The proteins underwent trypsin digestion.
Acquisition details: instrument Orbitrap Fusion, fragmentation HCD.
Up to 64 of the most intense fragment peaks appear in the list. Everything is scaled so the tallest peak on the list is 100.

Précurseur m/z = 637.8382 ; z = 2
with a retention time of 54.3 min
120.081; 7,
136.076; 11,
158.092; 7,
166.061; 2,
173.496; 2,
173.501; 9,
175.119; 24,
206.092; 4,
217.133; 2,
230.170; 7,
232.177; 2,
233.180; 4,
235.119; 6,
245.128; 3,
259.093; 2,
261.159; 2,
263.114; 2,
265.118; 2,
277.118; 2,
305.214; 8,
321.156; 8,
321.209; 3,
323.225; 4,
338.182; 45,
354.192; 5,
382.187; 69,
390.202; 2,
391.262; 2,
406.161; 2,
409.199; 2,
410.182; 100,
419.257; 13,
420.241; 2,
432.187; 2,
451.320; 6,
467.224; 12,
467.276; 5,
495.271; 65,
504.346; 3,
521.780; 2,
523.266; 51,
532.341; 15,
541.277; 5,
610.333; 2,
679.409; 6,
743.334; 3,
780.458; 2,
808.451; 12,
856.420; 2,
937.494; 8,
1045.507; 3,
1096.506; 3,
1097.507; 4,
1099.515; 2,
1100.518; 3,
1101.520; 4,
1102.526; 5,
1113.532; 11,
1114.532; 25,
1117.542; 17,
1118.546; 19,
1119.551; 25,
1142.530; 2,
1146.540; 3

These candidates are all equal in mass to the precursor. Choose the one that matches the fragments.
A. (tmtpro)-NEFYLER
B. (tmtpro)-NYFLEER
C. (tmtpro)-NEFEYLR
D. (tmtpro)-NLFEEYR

(tmtpro)-NLFEEYR, listed as D.

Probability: 99%
Annotated peaks: 120.081 is imm(F); 136.076 is imm(Y); 158.092 is y1-NH3; 175.119 is y1; 305.214 is intact tag; 321.156 is y2-NH3; 338.182 is y2; 390.202 is int(LFE); 391.262 is a1; 406.161 is int(FEE); 419.257 is b1; 467.224 is y3; 504.346 is a2; 532.341 is b2; 679.409 is b3; 743.334 is y5; 780.458 is a4; 808.451 is b4; 856.420 is y6; 937.494 is b5